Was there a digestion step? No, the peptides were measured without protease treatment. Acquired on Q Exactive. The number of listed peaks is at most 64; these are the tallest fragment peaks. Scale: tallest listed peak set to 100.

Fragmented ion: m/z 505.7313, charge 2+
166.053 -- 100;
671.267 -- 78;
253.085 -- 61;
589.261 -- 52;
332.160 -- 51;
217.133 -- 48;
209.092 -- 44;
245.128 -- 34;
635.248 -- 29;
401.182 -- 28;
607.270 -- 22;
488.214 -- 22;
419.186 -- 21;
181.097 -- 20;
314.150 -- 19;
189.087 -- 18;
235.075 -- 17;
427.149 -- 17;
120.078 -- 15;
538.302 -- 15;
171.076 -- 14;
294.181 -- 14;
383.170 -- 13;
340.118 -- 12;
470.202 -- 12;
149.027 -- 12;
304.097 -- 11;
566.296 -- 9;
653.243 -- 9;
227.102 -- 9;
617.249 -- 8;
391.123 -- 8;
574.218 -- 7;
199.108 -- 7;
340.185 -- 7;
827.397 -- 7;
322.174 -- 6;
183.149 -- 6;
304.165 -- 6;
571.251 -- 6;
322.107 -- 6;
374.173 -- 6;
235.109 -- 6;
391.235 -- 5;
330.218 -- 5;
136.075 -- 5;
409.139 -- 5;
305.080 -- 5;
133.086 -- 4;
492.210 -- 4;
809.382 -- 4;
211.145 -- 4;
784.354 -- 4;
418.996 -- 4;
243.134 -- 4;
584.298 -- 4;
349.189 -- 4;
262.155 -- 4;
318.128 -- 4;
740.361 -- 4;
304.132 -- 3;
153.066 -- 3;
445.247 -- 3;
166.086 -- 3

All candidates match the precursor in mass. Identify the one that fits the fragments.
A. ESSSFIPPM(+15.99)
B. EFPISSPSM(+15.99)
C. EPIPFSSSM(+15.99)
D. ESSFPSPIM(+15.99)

The answer is EPIPFSSSM(+15.99), option C. Per candidate, the matched b and y ions number 1 for A, 3 for B, 9 for C and 1 for D.

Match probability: 99%
Matched peaks: 120.078 is imm F, 166.053 is y1, 183.149 is internal-PI-CO, 189.087 is y2-CH4SO, 199.108 is a2, 209.092 is b2-H2O, 211.145 is internal-PI, 217.133 is internal-PF-CO, 227.102 is b2, 235.075 is y2-H2O, 235.109 is internal-FS, 245.128 is internal-PF, 253.085 is y2, 314.150 is internal-PFS-H2O, 322.107 is y3-H2O, 322.174 is b3-H2O, 332.160 is internal-PFS, 340.118 is y3, 340.185 is b3, 409.139 is y4-H2O, 427.149 is y4, 445.247 is internal-IPFS, 566.296 is b5-H2O, 574.218 is y5, 607.270 is y6-CH4SO, 671.267 is y6, 740.361 is b7-H2O, 784.354 is y7, 827.397 is b8-H2O